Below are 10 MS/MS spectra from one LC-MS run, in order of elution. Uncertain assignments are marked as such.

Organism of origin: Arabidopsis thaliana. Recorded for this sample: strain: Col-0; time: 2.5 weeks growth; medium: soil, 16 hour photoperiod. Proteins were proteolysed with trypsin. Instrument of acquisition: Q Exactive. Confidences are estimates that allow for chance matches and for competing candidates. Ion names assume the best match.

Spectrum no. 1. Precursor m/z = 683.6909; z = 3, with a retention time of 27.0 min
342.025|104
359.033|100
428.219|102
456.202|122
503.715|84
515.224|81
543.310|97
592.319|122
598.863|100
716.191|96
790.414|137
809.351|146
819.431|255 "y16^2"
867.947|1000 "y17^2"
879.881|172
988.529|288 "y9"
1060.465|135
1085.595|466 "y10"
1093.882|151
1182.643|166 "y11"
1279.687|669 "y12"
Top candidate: NISPPSSSPPPPSAEEVTKK [fairly high, 90%]
PTMs: none; Monoisotopic mass: 2048.0426 Da; Intensity explained: 62%; Bonds covered: 6 of 19

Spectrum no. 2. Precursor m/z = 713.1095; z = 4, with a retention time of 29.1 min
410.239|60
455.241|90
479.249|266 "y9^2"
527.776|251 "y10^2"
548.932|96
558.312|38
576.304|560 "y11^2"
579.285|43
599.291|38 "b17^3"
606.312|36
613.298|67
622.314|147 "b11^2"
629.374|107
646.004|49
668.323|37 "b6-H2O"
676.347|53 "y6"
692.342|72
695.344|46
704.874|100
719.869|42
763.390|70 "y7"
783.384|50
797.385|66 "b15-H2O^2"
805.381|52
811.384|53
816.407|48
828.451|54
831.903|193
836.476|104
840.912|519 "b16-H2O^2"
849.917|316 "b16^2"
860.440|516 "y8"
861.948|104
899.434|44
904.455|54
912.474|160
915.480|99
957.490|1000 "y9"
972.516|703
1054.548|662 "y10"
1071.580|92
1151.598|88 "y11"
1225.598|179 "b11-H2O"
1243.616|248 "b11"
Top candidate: EKAEDIDKNISPPSSSPPPPSAEEVTK [fairly high, 90%]
PTMs: none; Monoisotopic mass: 2848.3978 Da; Intensity explained: 65%; Bonds covered: 7 of 26

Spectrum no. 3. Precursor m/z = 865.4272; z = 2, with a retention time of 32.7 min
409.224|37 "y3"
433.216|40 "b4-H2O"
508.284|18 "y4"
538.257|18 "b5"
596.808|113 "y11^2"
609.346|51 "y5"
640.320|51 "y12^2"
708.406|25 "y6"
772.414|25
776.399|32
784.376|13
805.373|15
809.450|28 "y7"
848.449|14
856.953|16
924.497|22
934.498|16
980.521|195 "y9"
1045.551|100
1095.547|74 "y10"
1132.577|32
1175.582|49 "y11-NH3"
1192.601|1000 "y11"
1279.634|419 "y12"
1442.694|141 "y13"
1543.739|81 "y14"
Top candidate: SVTYSPDGNTVTVAYR [high, 99%]
PTMs: none; Monoisotopic mass: 1728.8319 Da; Intensity explained: 89%; Bonds covered: 11 of 15

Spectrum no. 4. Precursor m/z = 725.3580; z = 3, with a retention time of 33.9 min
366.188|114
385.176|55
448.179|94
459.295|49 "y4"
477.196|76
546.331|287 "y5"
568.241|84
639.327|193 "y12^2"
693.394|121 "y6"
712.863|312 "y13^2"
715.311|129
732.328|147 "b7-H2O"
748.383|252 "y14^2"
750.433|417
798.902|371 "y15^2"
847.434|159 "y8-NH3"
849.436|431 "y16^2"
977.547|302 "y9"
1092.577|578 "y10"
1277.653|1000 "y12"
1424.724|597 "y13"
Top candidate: FSNQTTAFGQDLNGFSSKPK [high, 99%]
PTMs: none; Monoisotopic mass: 2173.0440 Da; Intensity explained: 83%; Bonds covered: 10 of 19

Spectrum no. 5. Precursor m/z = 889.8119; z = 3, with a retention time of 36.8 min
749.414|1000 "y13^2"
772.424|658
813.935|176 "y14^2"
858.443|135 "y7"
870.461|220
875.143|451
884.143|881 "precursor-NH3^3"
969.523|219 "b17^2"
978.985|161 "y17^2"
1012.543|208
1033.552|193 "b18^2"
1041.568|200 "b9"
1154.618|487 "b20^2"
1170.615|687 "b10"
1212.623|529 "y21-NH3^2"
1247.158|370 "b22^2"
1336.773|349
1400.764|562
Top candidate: ILNTIRNSEELREGAIQQLENAR [fairly high, 90%]
PTMs: none; Monoisotopic mass: 2666.4100 Da; Intensity explained: 67%; Bonds covered: 8 of 22; Protein match: ATP synthase subunit b, chloroplastic (atpF, P56759)

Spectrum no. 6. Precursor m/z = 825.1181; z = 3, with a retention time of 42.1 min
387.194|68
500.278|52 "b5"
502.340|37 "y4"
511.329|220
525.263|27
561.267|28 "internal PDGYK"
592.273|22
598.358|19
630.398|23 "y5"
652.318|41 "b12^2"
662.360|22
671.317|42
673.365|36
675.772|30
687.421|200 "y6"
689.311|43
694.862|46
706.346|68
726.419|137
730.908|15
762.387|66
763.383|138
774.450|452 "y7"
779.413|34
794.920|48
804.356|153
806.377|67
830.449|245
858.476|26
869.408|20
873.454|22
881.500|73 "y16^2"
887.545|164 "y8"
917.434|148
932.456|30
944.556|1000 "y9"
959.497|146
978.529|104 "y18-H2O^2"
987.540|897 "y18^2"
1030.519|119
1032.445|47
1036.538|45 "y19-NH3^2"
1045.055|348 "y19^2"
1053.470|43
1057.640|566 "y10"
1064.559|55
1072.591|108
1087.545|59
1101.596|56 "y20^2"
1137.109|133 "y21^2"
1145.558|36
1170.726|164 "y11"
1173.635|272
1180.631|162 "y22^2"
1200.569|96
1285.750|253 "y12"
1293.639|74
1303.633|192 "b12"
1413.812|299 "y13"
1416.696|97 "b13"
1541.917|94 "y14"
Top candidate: LSAIDPDGYKQDIIGLSGQTLLR [high, 99%]
PTMs: none; Monoisotopic mass: 2472.3224 Da; Intensity explained: 66%; Bonds covered: 17 of 22; Protein match: (thale cress) hypothetical protein (AXX17_At3g07450, A0A384LA38)

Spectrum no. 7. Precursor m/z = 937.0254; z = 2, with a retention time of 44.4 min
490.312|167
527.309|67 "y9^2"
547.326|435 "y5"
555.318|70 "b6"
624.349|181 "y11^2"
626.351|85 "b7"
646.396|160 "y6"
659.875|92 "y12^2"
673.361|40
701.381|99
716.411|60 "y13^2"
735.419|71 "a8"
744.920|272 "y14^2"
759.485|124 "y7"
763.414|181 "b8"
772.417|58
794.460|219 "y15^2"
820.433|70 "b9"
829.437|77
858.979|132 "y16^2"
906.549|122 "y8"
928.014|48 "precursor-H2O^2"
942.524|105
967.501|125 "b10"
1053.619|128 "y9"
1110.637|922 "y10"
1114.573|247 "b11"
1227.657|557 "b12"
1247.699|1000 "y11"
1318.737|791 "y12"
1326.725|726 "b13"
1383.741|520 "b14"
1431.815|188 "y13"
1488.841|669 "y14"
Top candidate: GVEVGLAHGFFLVGPFVK [high, 99%]
PTMs: none; Monoisotopic mass: 1872.0298 Da; Intensity explained: 94%; Bonds covered: 13 of 17; Protein match: Photosystem I reaction center subunit XI, chloroplastic (PSAL, Q9SUI4)

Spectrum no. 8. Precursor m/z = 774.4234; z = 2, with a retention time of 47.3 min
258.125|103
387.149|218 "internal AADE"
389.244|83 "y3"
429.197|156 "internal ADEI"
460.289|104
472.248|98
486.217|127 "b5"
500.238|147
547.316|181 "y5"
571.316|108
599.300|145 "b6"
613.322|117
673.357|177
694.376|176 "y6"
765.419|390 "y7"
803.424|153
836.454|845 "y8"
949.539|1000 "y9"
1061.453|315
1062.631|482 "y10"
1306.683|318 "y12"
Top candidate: VAADEILAAFSAIEK [high, 99%]
PTMs: none; Monoisotopic mass: 1546.8243 Da; Intensity explained: 76%; Bonds covered: 8 of 14

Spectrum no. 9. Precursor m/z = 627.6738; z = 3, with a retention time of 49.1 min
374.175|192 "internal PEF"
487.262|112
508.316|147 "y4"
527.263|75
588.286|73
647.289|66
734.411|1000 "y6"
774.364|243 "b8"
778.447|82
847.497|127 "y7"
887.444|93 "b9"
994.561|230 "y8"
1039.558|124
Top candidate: WAM(+15.99)LGAAGIFIPEFLTK [fairly high, 90%]
PTMs: oxidation on M3; Monoisotopic mass: 1879.9906 Da; Intensity explained: 79%; Bonds covered: 5 of 16

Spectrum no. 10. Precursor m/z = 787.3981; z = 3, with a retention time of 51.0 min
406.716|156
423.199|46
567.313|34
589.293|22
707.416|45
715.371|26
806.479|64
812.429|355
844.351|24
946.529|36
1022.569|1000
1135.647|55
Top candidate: none found